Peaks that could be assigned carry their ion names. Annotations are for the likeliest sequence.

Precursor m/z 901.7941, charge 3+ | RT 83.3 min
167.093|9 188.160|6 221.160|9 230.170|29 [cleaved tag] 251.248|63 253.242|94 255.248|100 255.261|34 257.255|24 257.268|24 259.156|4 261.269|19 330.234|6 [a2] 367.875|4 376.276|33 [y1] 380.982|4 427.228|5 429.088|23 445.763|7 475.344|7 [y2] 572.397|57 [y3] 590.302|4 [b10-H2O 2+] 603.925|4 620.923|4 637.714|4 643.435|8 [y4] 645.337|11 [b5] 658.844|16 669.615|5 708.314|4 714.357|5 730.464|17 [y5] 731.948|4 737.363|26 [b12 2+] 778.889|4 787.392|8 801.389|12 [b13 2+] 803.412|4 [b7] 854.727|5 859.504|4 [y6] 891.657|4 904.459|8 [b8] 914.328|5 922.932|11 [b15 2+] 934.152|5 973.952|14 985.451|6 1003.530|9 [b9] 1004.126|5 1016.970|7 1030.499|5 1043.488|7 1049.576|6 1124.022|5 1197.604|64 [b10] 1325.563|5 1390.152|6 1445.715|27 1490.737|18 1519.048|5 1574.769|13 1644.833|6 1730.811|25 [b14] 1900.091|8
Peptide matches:
* (tmt)-GAGETTGTVH(cam)FEQENESAPVK(tmt)	good, 90%
PTMs: a TMT 6/10/11-plex tag on the N-terminus, carbamidomethylation on H10 and a TMT 6/10/11-plex tag on K21 | Formula: C110[13C]8H185N29[15N]2O41 | Bonds covered: 14 of 20 | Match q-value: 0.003 | Organism: Cyprinodon variegatus | Neutral mass: 2702.360 Da

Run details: The sample analysed here came from Cyprinodon variegatus. Peptides were generated by digestion with trypsin. The spectra were recorded on LTQ Orbitrap Elite.